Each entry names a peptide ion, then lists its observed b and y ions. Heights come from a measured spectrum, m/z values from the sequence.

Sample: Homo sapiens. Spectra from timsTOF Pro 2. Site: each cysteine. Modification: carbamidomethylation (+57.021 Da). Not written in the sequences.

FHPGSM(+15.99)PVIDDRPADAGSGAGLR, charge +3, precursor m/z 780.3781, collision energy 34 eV
285.135 100 b2
382.187 32 b3
564.299 65 y12²⁺
621.813 60 y13²⁺
673.276 40 b6
688.374 33 y8
785.403 34 y16²⁺
826.380 72 b15²⁺
1028.000 65 y21²⁺
1097.508 39 b10

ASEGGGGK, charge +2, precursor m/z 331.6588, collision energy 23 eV
261.156 45 y3
318.177 56 y4
375.199 57 y5
504.241 45 y6
591.273 100 y7

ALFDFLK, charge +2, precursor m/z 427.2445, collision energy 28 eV
260.197 83 y2
407.265 100 y3
522.292 57 y4
669.361 81 y5
782.445 65 y6